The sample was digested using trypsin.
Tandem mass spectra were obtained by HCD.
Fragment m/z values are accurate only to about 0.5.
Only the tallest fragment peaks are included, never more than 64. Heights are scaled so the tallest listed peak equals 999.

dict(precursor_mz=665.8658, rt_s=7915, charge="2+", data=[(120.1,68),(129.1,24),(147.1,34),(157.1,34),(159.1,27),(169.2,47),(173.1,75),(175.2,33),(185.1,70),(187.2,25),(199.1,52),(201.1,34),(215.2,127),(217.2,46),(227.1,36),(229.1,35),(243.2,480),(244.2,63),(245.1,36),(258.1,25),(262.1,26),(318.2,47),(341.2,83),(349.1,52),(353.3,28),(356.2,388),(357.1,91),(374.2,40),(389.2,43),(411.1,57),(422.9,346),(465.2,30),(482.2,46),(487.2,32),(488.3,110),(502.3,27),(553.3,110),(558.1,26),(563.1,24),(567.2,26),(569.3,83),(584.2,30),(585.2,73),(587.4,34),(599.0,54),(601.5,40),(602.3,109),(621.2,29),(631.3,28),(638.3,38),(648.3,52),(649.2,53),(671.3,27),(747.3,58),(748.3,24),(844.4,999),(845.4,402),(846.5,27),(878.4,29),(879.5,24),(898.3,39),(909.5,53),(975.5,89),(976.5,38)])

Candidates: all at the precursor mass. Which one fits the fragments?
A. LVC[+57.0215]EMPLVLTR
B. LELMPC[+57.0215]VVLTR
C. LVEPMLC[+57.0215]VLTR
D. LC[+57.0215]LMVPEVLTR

Selected: B, LELMPC[+57.0215]VVLTR. b and y ions matched: 5 for A, 13 for B, 4 for C and 3 for D.

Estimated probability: 99%
What each peak is: y7 844.4; b2 243.2; y7 iso1 845.4; b3 356.2; y7^2 422.9; a2 215.2; y4 488.3; b3 iso1 357.1; y8 975.5; y5-18 569.3; y6 747.3; y3 389.2; y6^2 374.2; y8 iso1 976.5; y1-18 157.1; y5 587.4; y1 175.2; b4 487.2; b5 584.2; y2-18 258.1; y6 iso1 748.3